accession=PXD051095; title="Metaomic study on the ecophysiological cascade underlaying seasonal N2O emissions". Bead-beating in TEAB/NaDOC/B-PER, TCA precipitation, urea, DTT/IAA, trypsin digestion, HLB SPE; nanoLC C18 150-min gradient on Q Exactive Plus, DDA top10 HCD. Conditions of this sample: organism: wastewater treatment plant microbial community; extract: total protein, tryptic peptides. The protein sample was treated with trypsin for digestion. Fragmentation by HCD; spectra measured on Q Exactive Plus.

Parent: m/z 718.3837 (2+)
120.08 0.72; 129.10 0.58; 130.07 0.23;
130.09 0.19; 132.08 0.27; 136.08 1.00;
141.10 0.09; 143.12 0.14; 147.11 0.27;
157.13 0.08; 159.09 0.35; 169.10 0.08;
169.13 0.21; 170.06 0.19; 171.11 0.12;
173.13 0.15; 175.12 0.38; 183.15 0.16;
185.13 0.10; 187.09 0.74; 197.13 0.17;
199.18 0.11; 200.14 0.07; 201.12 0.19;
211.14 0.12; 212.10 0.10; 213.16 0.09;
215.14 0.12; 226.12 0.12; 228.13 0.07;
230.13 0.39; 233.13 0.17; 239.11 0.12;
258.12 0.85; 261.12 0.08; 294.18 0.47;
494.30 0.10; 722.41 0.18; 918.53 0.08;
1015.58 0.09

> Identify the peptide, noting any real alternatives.
AWYPPVTVIDFK (98%)

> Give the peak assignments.
147.11 -> y1, 294.18 -> y2, 722.41 -> y6, 918.53 -> y8, 1015.58 -> y9, 258.12 -> b2, 129.10 -> y1-H2O, 130.09 -> y1-NH3, 230.13 -> a2, 169.13 -> int(PV-CO), 173.13 -> int(VT-CO), 197.13 -> int(PV), 201.12 -> int(VT), 213.16 -> int(VI), 233.13 -> int(YP-CO), 261.12 -> int(YP), 494.30 -> int(PPVTV), 120.08 -> imm. F, 136.08 -> imm. Y, 159.09 -> imm. W

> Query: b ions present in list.
b2.